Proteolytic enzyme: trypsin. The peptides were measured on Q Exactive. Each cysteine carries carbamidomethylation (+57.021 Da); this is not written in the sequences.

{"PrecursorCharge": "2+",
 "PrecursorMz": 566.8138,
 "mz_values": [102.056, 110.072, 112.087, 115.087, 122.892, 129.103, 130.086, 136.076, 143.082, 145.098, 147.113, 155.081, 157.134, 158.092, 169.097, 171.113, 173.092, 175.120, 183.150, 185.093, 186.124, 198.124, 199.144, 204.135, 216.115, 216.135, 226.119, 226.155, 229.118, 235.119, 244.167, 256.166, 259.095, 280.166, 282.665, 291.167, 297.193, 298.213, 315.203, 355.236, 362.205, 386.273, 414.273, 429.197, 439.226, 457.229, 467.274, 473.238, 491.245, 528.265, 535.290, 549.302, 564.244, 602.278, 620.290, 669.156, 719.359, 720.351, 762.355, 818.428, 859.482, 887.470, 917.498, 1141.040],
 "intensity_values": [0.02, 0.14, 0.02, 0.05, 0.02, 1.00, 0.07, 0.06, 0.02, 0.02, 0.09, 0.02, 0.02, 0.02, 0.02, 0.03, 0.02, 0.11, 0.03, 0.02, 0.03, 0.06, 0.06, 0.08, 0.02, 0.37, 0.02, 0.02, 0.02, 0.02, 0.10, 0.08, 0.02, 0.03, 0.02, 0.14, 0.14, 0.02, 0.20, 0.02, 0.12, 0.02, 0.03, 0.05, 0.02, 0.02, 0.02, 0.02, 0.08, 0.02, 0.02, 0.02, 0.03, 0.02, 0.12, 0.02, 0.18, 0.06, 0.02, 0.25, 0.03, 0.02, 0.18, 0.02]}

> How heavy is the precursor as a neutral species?
(m/z − 1.00728) × 2 = 1131.613 Da.

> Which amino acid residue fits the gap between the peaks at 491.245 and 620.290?
Between the peaks lies a gap of 129.045, matching glutamate (E), for which the residue mass is 129.043.

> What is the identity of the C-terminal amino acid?
Lysine [K].

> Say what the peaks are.
147.11 y1
204.14 y2
291.17 y3
362.21 y4
491.25 y5
620.29 y6
719.36 y7
818.43 y8
917.50 y9
216.14 b2
315.20 b3
414.27 b4
129.10 y1-H2O
130.09 y1-NH3
186.12 y2-H2O
473.24 y5-H2O
602.28 y6-H2O
198.12 b2-H2O
297.19 b3-H2O
199.14 internal-VV
229.12 internal-VE
259.10 internal-EE
298.21 internal-VVV
429.20 internal-VEEA
457.23 internal-VVEE
102.06 immonium E

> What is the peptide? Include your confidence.
SKVVVEEASGK
How sure: 0.99